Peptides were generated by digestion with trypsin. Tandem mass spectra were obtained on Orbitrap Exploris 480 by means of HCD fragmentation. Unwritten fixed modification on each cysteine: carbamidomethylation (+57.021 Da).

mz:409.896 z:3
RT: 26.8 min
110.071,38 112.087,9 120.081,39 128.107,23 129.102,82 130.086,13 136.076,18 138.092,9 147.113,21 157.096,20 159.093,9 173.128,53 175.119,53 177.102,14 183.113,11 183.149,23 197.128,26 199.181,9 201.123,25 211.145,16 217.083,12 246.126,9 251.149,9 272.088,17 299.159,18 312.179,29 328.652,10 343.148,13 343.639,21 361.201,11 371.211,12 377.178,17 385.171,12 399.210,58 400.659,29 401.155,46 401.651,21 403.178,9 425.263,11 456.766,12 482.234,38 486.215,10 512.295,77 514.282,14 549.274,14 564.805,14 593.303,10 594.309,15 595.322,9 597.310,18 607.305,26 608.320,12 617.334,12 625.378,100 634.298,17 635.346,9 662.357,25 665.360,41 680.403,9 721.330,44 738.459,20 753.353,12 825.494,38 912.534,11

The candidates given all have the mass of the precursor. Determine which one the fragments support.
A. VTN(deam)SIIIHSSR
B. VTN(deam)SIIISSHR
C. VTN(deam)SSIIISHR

Answer: C (VTN(deam)SSIIISHR).

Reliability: 99%
Interpreted peaks: 175.119: y(1), 312.179: y(2), 399.210: y(3), 512.295: y(4), 625.378: y(5), 738.459: y(6), 825.494: y(7), 912.534: y(8), 456.766: y(8)²⁺, 514.282: y(9)²⁺, 564.805: y(10)²⁺, 201.123: b(2), 403.178: b(4), 183.113: b(2)-H2O, 385.171: b(4)-H2O, 173.128: a(2), 110.071: immonium H, 112.087: immonium R-NH3